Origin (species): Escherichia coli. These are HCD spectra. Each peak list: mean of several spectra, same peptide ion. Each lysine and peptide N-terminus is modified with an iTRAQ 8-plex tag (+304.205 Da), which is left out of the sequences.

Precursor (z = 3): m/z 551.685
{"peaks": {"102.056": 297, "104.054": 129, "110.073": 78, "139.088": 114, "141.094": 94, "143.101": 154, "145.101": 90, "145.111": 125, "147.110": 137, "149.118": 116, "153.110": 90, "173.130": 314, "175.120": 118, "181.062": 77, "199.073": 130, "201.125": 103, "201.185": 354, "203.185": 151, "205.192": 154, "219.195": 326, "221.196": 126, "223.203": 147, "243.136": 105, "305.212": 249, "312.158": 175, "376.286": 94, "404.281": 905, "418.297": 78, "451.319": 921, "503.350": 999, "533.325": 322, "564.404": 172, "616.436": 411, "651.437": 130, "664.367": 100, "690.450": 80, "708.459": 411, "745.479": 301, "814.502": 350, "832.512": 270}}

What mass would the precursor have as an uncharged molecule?
1652.033 Da, i.e. (m/z − 1.00728) × 3.

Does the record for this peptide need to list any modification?
Modifications to report: none.

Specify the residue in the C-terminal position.
K, lysine.

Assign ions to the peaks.
imm(E) 102.056 | int SL-CO 173.130 | int SL 201.125 | int LE 243.136 | whole tag 305.212 | a1 376.286 | b1 404.281 | y1 451.319 | b2 503.350 | y2 564.404 | b3 616.436 | y3 651.437 | y4-H2O 690.450 | y4 708.459 | b4 745.479 | b5-H2O 814.502 | b5 832.512

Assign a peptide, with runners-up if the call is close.
VVLESLGSIK
Estimated probability: 0.99

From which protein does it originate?
Delta-aminolevulinic acid dehydratase (hemB, P0ACB2), residues 293 to 302.